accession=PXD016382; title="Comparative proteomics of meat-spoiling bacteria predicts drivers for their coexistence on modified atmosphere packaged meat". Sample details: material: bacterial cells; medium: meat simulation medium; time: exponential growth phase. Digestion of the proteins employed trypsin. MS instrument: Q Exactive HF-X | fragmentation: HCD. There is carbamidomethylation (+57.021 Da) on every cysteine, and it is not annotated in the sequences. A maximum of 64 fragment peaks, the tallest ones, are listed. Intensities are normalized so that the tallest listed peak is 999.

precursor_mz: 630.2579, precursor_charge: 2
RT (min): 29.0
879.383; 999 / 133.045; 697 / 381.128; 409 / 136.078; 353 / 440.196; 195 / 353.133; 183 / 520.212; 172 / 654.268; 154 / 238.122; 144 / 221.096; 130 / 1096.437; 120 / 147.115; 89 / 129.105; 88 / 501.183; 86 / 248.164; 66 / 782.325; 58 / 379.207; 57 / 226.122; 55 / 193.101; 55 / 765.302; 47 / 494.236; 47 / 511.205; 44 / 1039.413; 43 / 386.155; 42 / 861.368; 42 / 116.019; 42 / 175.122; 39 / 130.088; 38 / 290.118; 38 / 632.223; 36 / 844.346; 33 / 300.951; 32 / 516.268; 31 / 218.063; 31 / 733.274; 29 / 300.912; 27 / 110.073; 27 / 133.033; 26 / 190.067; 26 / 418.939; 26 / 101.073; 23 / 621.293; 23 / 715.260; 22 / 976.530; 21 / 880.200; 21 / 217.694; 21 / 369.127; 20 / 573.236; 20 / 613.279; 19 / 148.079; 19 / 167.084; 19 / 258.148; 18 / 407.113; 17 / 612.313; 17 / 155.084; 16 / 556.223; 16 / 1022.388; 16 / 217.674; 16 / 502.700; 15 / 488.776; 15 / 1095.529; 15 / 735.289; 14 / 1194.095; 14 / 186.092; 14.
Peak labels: 101.07 (imm. Q) | 129.11 (y1-H2O) | 130.09 (y1-NH3) | 133.05 (imm. C(cam)) | 136.08 (imm. Y) | 147.12 (y1) | 190.07 (internal GC-CO) | 193.10 (a2) | 218.06 (internal GC) | 221.10 (b2) | 226.12 (internal PQ) | 248.16 (y2) | 353.13 (a3) | 379.21 (y3) | 381.13 (b3) | 386.16 (internal CPQ) | 407.11 (internal CDM) | 440.20 (y7 2+) | 494.24 (y4) | 501.18 (internal PQCD) | 511.21 (y8-H2O 2+) | 520.21 (y8 2+) | 632.22 (internal PQCDM) | 654.27 (y5) | 733.27 (internal PQCDMT) | 765.30 (y6-NH3) | 782.33 (y6) | 861.37 (y7-H2O) | 879.38 (y7) | 1022.39 (y8-NH3) | 1039.41 (y8) | 1096.44 (y9)
Peptide: YGCPQCDMTK 0.99
Mods: only the fixed ones
Molecular formula: C50H78N14O18S3
Mass error: +18.4 ppm
Share of listed intensity explained: 84%
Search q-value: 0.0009